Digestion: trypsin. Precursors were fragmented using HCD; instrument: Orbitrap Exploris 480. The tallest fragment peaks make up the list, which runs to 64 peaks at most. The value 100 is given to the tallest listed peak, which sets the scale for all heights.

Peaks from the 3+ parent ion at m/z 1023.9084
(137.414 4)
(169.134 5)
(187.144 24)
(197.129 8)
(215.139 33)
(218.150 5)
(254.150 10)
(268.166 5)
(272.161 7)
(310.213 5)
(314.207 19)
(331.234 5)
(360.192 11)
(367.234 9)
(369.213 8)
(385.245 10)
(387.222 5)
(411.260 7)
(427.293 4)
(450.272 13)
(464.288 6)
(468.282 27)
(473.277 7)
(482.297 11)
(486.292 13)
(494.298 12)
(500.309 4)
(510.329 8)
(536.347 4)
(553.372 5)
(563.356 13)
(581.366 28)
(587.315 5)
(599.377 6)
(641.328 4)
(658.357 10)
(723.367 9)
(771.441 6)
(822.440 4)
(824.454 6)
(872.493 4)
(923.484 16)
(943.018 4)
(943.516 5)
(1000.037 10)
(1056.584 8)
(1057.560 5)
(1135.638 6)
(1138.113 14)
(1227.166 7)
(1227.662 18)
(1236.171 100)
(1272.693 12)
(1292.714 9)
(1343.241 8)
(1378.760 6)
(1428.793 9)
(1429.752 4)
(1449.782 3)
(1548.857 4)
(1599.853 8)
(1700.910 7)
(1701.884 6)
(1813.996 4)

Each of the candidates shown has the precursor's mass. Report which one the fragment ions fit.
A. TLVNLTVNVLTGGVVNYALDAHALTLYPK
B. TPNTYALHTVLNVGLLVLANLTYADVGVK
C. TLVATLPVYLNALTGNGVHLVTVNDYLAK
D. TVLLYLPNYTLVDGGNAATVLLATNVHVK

C, peptide TLVATLPVYLNALTGNGVHLVTVNDYLAK. Matches among the b and y ions: 3 for A, 0 for B, 25 for C and 3 for D.

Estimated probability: 99%
Peak assignments: a2 = 187.144; b2-18 = 197.129; b2 = 215.139; y2 = 218.150; int. VAT-18 = 254.150; int. VAT = 272.161; int. LPV = 310.213; b3 = 314.207; y3 = 331.234; int. PVY = 360.192; b4-18 = 367.234; b4 = 385.245; int. TLPV = 411.260; b5-18 = 468.282; int. LPVY = 473.277; b5 = 486.292; y4 = 494.298; b6-18 = 581.366; b6 = 599.377; int. PVYLNA = 658.357; y6 = 723.367; y7 = 822.440; y8 = 923.484; y18^2 = 943.018; y18^2 13C = 943.516; y19^2 = 1000.037; y20^2 = 1056.584; y10 = 1135.638; y21^2 = 1138.113; y23-18^2 = 1227.166; y23-17^2 = 1227.662; y23^2 = 1236.171; y11 = 1272.693; y24^2 = 1292.714; y25^2 = 1343.241; y26^2 = 1378.760; y13 = 1428.793; y15 = 1599.853; y16 = 1700.910; y17 = 1813.996